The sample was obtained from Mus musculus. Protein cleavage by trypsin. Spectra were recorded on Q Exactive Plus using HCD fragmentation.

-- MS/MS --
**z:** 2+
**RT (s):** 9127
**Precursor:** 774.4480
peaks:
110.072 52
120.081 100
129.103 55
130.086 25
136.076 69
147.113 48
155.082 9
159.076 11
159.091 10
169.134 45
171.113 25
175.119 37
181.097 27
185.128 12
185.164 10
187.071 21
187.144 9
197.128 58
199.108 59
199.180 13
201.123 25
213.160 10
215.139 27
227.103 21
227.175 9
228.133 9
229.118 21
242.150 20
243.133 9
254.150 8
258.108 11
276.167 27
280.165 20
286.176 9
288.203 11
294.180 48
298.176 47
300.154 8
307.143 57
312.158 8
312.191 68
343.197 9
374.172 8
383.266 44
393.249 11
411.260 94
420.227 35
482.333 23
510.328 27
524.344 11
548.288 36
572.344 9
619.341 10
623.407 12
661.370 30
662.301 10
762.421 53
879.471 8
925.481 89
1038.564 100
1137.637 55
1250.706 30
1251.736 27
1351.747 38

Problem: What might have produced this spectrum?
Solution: VPTLVLYTLQIC(+57.02)K 0.99

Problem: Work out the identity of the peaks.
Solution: 129.103 -> y1-H2O | 130.086 -> y1-NH3 | 136.076 -> imm Y | 147.113 -> y1 | 169.134 -> a2 | 171.113 -> PT-CO internal | 181.097 -> PT-H2O internal | 185.164 -> LV-CO internal | 187.144 -> TL-CO internal | 197.128 -> b2 | 199.108 -> PT internal | 213.160 -> LV internal | 215.139 -> TL internal | 242.150 -> LQ internal | 280.165 -> b3-H2O | 294.180 -> PTL-H2O internal | 298.176 -> b3 | 307.143 -> y2 | 312.191 -> PTL internal | 343.197 -> TLQ internal | 383.266 -> a4 | 393.249 -> b4-H2O | 411.260 -> b4 | 420.227 -> y3 | 482.333 -> a5 | 510.328 -> b5 | 524.344 -> PTLVL internal | 548.288 -> y4 | 623.407 -> b6 | 661.370 -> y5 | 762.421 -> y6 | 925.481 -> y7 | 1038.564 -> y8 | 1137.637 -> y9 | 1250.706 -> y10

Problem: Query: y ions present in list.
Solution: y1, y2, y3, y4, y5, y6, y7, y8, y9 and y10.

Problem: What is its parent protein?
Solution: Protein-tyrosine kinase 2-beta (Ptk2b, Q9QVP9), residues 523 to 535.

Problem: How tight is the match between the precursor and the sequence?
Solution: The error is +1.4 ppm relative to the theoretical m/z of 774.4469.